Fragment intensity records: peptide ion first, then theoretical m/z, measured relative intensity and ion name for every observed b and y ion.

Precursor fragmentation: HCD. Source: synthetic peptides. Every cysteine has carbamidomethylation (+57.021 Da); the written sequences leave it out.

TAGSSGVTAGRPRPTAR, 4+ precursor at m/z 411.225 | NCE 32
mz 173.092 h 23 ion b2;
mz 175.119 h 10 ion y1;
mz 230.114 h 3 ion b3;
mz 246.156 h 2 ion y2;
mz 349.209 h 5 ion y6 2+;
mz 361.544 h 4 ion y10 3+;
mz 394.567 h 2 ion y11 3+;
mz 413.574 h 13 ion y12 3+;
mz 442.585 h 36 ion y13 3+;
mz 444.257 h 7 ion y4;
mz 455.770 h 4 ion y8 2+;
mz 471.595 h 29 ion y14 3+;
mz 490.603 h 100 ion y15 3+;
mz 514.282 h 29 ion y16 3+;
mz 541.812 h 31 ion y10 2+;
mz 591.347 h 5 ion y11 2+;
mz 619.857 h 16 ion y12 2+;
mz 648.344 h 2 ion b14 2+;
mz 663.373 h 14 ion y13 2+;
mz 697.410 h 2 ion y6;
mz 706.889 h 2 ion y14 2+;
mz 735.400 h 2 ion y15 2+

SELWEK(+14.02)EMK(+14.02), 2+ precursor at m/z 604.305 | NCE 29
mz 161.128 h 19 ion y1;
mz 217.082 h 37 ion b2;
mz 292.169 h 93 ion y2;
mz 330.166 h 15 ion b3;
mz 439.726 h 22 ion y6 2+;
mz 496.268 h 100 ion y7 2+;
mz 516.245 h 4 ion b4;
mz 560.789 h 7 ion y8 2+;
mz 563.322 h 18 ion y4;
mz 645.288 h 4 ion b5;
mz 692.365 h 27 ion y5;
mz 878.444 h 52 ion y6;
mz 916.441 h 76 ion b7;
mz 991.528 h 30 ion y7;
mz 1047.482 h 14 ion b8

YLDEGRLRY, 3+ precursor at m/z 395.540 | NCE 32
mz 182.081 h 34 ion y1;
mz 332.698 h 27 ion y5 2+;
mz 338.182 h 10 ion y2;
mz 397.219 h 100 ion y6 2+;
mz 451.266 h 9 ion y3;
mz 454.733 h 80 ion y7 2+;
mz 511.275 h 91 ion y8 2+

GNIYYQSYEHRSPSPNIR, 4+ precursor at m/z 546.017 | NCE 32
mz 172.072 h 36 ion b2;
mz 175.119 h 6 ion y1;
mz 285.156 h 7 ion b3;
mz 355.197 h 1 ion y9 3+;
mz 463.762 h 6 ion y8 2+;
mz 481.576 h 4 ion y12 3+;
mz 499.299 h 4 ion y4;
mz 524.262 h 6 ion y13 3+;
mz 532.291 h 26 ion y9 2+;
mz 578.617 h 35 ion y14 3+;
mz 586.331 h 1 ion y5;
mz 596.813 h 13 ion y10 2+;
mz 632.971 h 30 ion y15 3+;
mz 670.666 h 4 ion y16 3+;
mz 678.344 h 21 ion y11 2+;
mz 683.383 h 5 ion y6;
mz 721.860 h 100 ion y12 2+;
mz 770.416 h 3 ion y7;
mz 785.890 h 61 ion y13 2+;
mz 867.421 h 35 ion y14 2+;
mz 948.953 h 7 ion y15 2+

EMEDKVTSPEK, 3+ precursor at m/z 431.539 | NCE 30
mz 147.113 h 32 ion y1;
mz 187.108 h 12 ion y3 2+;
mz 230.624 h 2 ion y4 2+;
mz 261.090 h 2 ion b2;
mz 276.155 h 14 ion y2;
mz 373.208 h 100 ion y3;
mz 394.729 h 14 ion y7 2+;
mz 452.243 h 18 ion y8 2+;
mz 460.240 h 57 ion y4;
mz 516.764 h 19 ion y9 2+;
mz 561.288 h 82 ion y5;
mz 582.284 h 11 ion y10 2+;
mz 660.356 h 35 ion y6;
mz 788.451 h 5 ion y7;
mz 903.478 h 4 ion y8

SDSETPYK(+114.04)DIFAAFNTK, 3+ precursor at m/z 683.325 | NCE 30
mz 147.113 h 8 ion y1;
mz 203.066 h 33 ion b2;
mz 248.160 h 12 ion y2;
mz 290.098 h 10 ion b3;
mz 326.177 h 1 ion y6 2+;
mz 362.203 h 19 ion y3;
mz 399.711 h 6 ion y7 2+;
mz 419.141 h 8 ion b4;
mz 509.272 h 29 ion y4;
mz 511.725 h 2 ion b8 2+;
mz 520.189 h 17 ion b5;
mz 569.238 h 6 ion b9 2+;
mz 580.309 h 53 ion y5;
mz 634.835 h 8 ion y10 2+;
mz 651.346 h 73 ion y6;
mz 716.367 h 7 ion y11 2+;
mz 764.893 h 66 ion y12 2+;
mz 798.414 h 100 ion y7;
mz 815.417 h 22 ion y13 2+;
mz 911.499 h 10 ion y8;
mz 923.455 h 4 ion y15 2+;
mz 1022.443 h 3 ion b8;
mz 1026.526 h 17 ion y9;
mz 1137.469 h 23 ion b9;
mz 1250.554 h 5 ion b10;
mz 1268.663 h 4 ion y10;
mz 1431.727 h 1 ion y11

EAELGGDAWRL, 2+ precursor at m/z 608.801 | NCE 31
mz 132.102 h 3 ion y1;
mz 201.087 h 15 ion b2;
mz 288.203 h 4 ion y2;
mz 330.130 h 19 ion b3;
mz 444.240 h 3 ion y8 2+;
mz 474.282 h 5 ion y3;
mz 545.319 h 16 ion y4;
mz 660.346 h 6 ion y5;
mz 717.368 h 20 ion y6;
mz 774.389 h 100 ion y7;
mz 887.473 h 34 ion y8;
mz 1016.516 h 12 ion y9

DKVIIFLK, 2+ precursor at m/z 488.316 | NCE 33
mz 147.113 h 59 ion y1;
mz 244.129 h 61 ion b2;
mz 260.197 h 38 ion y2;
mz 343.198 h 44 ion b3;
mz 407.265 h 50 ion y3;
mz 430.802 h 27 ion y7 2+;
mz 456.282 h 14 ion b4;
mz 520.349 h 39 ion y4;
mz 569.366 h 11 ion b5;
mz 633.433 h 89 ion y5;
mz 716.434 h 13 ion b6;
mz 732.502 h 100 ion y6;
mz 829.518 h 4 ion b7

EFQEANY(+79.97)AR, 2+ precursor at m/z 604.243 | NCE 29
mz 175.119 h 9 ion y1;
mz 246.156 h 14 ion y2;
mz 277.118 h 6 ion b2;
mz 302.118 h 2 ion y4 2+;
mz 337.637 h 9 ion y5 2+;
mz 405.177 h 8 ion b3;
mz 466.187 h 7 ion y7 2+;
mz 489.186 h 24 ion y3;
mz 534.219 h 2 ion b4;
mz 539.721 h 3 ion y8 2+;
mz 603.229 h 65 ion y4;
mz 674.266 h 100 ion y5;
mz 803.308 h 68 ion y6;
mz 931.367 h 3 ion y7